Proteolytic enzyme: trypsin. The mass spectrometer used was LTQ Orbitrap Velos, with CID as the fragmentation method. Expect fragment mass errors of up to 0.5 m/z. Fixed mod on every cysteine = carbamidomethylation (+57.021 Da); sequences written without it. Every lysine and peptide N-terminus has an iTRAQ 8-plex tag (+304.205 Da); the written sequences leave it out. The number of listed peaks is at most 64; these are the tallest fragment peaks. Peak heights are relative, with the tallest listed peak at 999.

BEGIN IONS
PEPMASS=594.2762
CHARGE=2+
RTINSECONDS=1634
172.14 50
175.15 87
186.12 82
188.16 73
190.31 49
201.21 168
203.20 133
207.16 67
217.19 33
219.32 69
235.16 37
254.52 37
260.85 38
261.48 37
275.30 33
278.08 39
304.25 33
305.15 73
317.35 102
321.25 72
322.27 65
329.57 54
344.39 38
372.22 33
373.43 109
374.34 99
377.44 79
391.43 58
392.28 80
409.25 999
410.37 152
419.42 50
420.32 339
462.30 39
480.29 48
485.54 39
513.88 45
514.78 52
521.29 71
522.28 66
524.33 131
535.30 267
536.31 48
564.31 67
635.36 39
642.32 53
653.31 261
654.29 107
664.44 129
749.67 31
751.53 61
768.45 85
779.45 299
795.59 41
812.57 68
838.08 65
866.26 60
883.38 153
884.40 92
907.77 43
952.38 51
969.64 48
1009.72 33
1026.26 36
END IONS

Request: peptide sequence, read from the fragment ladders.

Since the precursor at m/z 594.2762 has charge 2+, its neutral mass is 1186.538 Da.

Start at 19.018 (water plus a proton) and follow the y series from the C-terminus:
y1 175.15: +156.13 = R
y2 322.27: +147.12 = F
y3 409.25: +86.98 = S
y4 524.33: +115.08 = D
y5 653.31: +128.98 = E
y6 768.45: +115.14 = D
Last y ion to MH+: 419.10 = D with the terminal +304.21

Starting from a proton (1.007), the b series reads from the N-terminus:
b1 420.32: +419.31 = D with the terminal +304.21
b2 535.30: +114.98 = D
b3 664.44: +129.14 = E
b4 779.45: +115.01 = D
Difference between MH+ less water and the last b ion: 390.08 = a stretch that the mass alone does not identify

DDEDSFR, calculated mass 1186.541 Da, is the peptide that was matched.

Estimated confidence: 99%
Peak identities: 409.25 y3; 420.32 b1; 779.45 b4; 535.30 b2; 653.31 y5; 410.37 y3+i; 524.33 y4; 664.44 b3; 654.29 y5+i; 175.15 y1; 768.45 y6; 305.15 y2-NH3; 322.27 y2; 536.31 b2+i; 635.36 y5-H2O; 304.25 y2-H2O